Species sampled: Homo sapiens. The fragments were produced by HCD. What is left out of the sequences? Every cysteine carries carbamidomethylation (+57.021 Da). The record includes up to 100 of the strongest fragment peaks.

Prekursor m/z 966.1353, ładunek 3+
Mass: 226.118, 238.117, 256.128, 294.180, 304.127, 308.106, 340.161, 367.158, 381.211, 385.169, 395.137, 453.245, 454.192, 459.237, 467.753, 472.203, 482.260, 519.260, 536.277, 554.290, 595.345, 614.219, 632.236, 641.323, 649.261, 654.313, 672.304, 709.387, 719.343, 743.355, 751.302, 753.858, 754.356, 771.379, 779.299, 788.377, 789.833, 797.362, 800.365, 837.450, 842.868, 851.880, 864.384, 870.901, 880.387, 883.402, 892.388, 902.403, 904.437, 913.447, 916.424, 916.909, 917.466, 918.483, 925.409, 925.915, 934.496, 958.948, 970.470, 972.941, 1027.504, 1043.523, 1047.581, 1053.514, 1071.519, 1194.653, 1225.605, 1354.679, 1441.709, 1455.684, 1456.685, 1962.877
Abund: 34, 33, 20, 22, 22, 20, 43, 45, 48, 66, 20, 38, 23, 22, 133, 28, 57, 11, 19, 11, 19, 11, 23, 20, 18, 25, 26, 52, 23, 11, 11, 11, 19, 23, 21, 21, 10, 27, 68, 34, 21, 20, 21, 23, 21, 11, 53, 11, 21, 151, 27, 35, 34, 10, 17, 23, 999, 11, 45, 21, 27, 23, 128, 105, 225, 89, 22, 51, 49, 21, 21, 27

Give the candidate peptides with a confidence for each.
GLSNYHQLGTPGTESCFIPQNLTSFK (prob. 0.99)

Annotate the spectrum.
- int PQ, 226.118
- int GTP-H2O, 238.117
- int GTP, 256.128
- y2, 294.180
- int CF, 308.106
- int PQN, 340.161
- y3, 381.211
- int PGTE, 385.169
- int SCF, 395.137
- int IPQN, 453.245
- y8-NH3(2+), 459.237
- y8(2+), 467.753
- int PGTES, 472.203
- y4, 482.260
- int PQNLT, 554.290
- y5, 595.345
- int PGTESC, 632.236
- int PQNLTS, 641.323
- b6, 672.304
- y6, 709.387
- b14-H2O(2+), 719.343
- b7, 800.365
- y7, 837.450
- b16-H2O(2+), 842.868
- b16(2+), 851.880
- y16-H2O(2+), 904.437
- b8, 913.447
- b17-NH3(2+), 916.909
- y8-NH3, 917.466
- b17(2+), 925.409
- b17(2+) M+1, 925.915
- y8, 934.496
- b9, 970.470
- b18-H2O(2+), 972.941
- a10, 1043.523
- y9, 1047.581
- b10-H2O, 1053.514
- b10, 1071.519
- y10, 1194.653
- b12, 1225.605
- y11, 1354.679
- y12, 1441.709
- b14, 1455.684
- b14 M+1, 1456.685
- b18, 1962.877

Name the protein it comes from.
Regulator of chromosome condensation (RCC1, P18754), residues 265 to 290.